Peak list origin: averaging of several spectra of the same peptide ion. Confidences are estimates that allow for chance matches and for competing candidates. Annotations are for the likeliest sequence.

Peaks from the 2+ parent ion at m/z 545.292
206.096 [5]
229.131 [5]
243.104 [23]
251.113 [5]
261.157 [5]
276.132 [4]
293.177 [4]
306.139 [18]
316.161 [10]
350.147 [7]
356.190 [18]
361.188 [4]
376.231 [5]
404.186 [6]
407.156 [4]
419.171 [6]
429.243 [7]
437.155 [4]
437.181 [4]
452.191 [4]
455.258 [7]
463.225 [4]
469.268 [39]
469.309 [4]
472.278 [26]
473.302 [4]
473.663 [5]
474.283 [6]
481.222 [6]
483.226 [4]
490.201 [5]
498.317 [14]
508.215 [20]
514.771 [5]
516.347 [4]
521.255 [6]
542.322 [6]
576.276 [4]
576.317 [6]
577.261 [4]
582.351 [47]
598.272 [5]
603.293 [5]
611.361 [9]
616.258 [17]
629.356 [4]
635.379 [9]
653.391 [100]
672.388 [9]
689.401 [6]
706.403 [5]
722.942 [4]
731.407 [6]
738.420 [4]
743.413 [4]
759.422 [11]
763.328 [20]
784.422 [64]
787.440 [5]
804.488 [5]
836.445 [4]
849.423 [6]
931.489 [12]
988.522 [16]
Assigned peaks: 653.391 y6, 784.422 y7, 582.351 y5, 469.268 y4, 243.104 y2, 508.215 b5, 356.190 y3, 306.139 b3, 988.522 y9, 931.489 y8, 316.161 int MAI, 635.379 y6-H2O, 429.243 int MAIL, 350.147 int FMA, 419.171 b4-H2O, 490.201 b5-H2O, 603.293 b6-H2O, 437.181 b4, 463.225 int FMAI
Putative IDs:
- TGFMAILLSH, 99%
Theoretical neutral mass: 1088.5689 Da; Share of listed intensity explained: 59%; Bonds covered: 8 of 9

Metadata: The sample was taken from Zea mays. Fragmentation | CID.